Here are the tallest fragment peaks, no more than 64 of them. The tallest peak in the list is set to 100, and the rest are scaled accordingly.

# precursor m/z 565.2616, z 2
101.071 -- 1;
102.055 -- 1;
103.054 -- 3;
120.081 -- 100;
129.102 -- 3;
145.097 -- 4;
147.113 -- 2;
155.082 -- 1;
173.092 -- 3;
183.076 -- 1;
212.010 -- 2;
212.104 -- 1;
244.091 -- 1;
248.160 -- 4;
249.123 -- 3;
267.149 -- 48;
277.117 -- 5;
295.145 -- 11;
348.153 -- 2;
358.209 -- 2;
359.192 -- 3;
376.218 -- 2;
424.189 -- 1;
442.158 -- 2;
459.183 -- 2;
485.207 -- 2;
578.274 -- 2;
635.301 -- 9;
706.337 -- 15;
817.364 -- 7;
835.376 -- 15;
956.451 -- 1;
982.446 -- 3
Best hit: FFEAGSDQTK
P(correct): 0.99
Could also be: nothing close
Modifications: none; Error: -0.1 ppm; Intensity explained: 92%; Backbone bonds with an ion: 8 of 9; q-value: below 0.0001; From protein: Valine--tRNA ligase (valS, Q05873); Neutral mass: 1128.509 Da
Explained peaks:
imm(Q) 101.07
imm(E) 102.06
imm(F) 120.08
y1-H2O 129.10
y1 147.11
int(DQ) 244.09
y2 248.16
int(FE-CO) 249.12
a2 267.15
int(FE) 277.12
b2 295.15
int(FEA) 348.15
y3-H2O 358.21
y3-NH3 359.19
y3 376.22
b3 424.19
y5 578.27
y6 635.30
y7 706.34
y8-H2O 817.36
y8 835.38
y9 982.45

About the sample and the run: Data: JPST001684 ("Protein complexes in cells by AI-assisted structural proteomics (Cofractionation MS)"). The analysed material came from Bacillus subtilis subsp. subtilis str. 168. Recorded for this sample: strain: 168. Digestion of the proteins employed trypsin. Analysis was carried out on Q Exactive.